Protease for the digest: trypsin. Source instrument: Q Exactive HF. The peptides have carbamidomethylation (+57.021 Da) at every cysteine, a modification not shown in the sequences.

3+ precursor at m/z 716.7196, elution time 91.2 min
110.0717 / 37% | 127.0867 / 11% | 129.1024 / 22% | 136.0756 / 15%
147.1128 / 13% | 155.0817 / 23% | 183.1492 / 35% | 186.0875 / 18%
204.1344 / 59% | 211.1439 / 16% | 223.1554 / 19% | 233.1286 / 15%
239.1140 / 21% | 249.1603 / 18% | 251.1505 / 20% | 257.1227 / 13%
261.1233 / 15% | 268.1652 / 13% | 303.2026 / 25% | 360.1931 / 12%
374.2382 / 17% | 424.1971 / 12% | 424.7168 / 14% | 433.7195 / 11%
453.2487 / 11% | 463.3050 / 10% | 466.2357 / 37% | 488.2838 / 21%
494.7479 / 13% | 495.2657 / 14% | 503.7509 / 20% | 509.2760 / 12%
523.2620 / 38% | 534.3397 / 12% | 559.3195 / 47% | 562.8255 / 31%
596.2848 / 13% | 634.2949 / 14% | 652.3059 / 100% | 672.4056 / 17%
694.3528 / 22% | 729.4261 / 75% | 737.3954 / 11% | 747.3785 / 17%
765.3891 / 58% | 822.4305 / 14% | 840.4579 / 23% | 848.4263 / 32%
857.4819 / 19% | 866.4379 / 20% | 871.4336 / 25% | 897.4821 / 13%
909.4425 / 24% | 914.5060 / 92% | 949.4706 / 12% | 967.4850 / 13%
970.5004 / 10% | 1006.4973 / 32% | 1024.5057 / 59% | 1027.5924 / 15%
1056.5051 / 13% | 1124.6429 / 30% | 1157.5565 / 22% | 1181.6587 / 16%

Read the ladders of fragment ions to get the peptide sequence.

Precursor: m/z 716.7196; charge: 3+; neutral mass: 2147.137 Da.

y series | from C-terminus | start H2O + H+ (19.018):
y1 147.1128: +128.0950 = K
y2 204.1344: +57.0216 = G
y3 303.2026: +99.0682 = V
y4 374.2382: +71.0356 = A
y5 488.2838: +114.0456 = N
y6 559.3195: +71.0357 = A
y7 672.4056: +113.0861 = L/I
y8 729.4261: +57.0205 = G
y9 857.4819: +128.0558 = Q
y10 914.5060: +57.0241 = G
y11 1027.5924: +113.0864 = L/I
y12 1124.6429: +97.0505 = P
y13 1181.6587: +57.0158 = G
MH+ exceeds the last y ion by 966.49, corresponding to a gap, not read here

b series from the N-terminal end, starting value H+ (1.007):
b2 239.1140: +238.1067 = possibly H + T (order not shown)
b4 424.1971: +185.0831 = possibly A + N, or G + Q (order not shown)
b5 523.2620: +99.0649 = V
b6 652.3059: +129.0439 = E
b7 765.3891: +113.0832 = L/I
b8 866.4379: +101.0488 = T
b9 967.4850: +101.0471 = T
b10 1024.5057: +57.0207 = G

Together the steps give <238.1067><185.0831>VELTTGPLGQGLANAVGK, with each open stretch written as its mass. Any L could be I.

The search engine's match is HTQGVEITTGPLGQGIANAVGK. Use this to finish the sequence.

Gap 238.1067 -> HT (238.107)
Gap 185.0831 -> QG (185.080)
Whole peptide: calculated 2147.133 Da, measured 2147.137.

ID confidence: 0.99
Peaks accounted for: 110.0717 (imm(H)) | 127.0867 (int. GP-CO) | 129.1024 (y1-H2O+) | 147.1128 (y1+) | 155.0817 (int. GP) | 183.1492 (int. PL-CO) | 186.0875 (int. QG) | 204.1344 (y2+) | 211.1439 (int. PL) | 239.1140 (b2+) | 257.1227 (int. ANA) | 268.1652 (int. GPL) | 303.2026 (y3+) | 374.2382 (y4+) | 424.1971 (b4+) | 424.7168 (b8-H2O++) | 433.7195 (b8++) | 453.2487 (int. PLGQG) | 488.2838 (y5+) | 495.2657 (a5+) | 503.7509 (b10-H2O++) | 523.2620 (b5+) | 559.3195 (y6+) | 562.8255 (y12++) | 634.2949 (b6-H2O+) | 652.3059 (b6+) | 672.4056 (y7+) | 729.4261 (y8+) | 737.3954 (a7+) | 747.3785 (b7-H2O+) | 765.3891 (b7+) | 822.4305 (b17-NH3++) | 840.4579 (y9-NH3+) | 848.4263 (b8-H2O+) | 857.4819 (y9+) | 866.4379 (b8+) | 897.4821 (y10-NH3+) | 914.5060 (y10+) | 949.4706 (b9-H2O+) | 967.4850 (b9+) | 1006.4973 (b10-H2O+) | 1024.5057 (b10+) | 1027.5924 (y11+) | 1124.6429 (y12+) | 1181.6587 (y13+)